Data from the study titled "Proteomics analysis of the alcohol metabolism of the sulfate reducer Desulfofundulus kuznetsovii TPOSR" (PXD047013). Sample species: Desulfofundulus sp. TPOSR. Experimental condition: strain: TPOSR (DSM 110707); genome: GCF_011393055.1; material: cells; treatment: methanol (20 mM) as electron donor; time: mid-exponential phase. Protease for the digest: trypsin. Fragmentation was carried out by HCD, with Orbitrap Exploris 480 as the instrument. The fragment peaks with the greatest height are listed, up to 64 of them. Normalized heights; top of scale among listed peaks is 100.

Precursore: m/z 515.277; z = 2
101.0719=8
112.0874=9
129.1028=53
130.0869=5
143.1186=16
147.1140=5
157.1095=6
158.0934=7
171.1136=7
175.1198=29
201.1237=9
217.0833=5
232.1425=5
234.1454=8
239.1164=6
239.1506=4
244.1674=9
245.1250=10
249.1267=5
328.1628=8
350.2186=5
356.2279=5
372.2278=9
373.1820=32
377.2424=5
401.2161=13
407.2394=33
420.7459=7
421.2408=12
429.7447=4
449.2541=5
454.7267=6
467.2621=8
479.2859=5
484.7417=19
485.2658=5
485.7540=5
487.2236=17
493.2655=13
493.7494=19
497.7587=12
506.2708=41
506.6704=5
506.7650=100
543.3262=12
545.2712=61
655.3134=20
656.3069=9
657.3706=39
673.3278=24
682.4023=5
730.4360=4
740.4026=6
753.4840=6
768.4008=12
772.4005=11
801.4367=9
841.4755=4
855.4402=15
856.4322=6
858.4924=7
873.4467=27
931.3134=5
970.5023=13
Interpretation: RTDNPAISR, probability 99%
Molecular formula: C41H72N16O15 | Theoretical neutral mass: 1028.5363 Da | Matched intensity: 47% | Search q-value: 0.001 | From protein: Acetolactate synthase small subunit (SAMN02745219_01103, A0A1M6E5A2) | Location: 37-45 | Residues whose order the peaks leave open: P5-A6
Matched peaks:
112.09 → imm(R-NH3)
157.11 → y1-H2O
158.09 → y1-NH3
175.12 → y1
201.12 → internal IS
217.08 → internal TD
245.13 → y2-NH3
328.16 → b6^2
373.18 → b3
487.22 → b4
506.27 → precursor-H2O^2
506.77 → precursor-NH3^2
543.33 → y5
655.31 → b6
657.37 → y6
740.40 → a7
768.40 → b7
772.40 → y7
855.44 → b8
856.43 → y8-NH3
873.45 → y8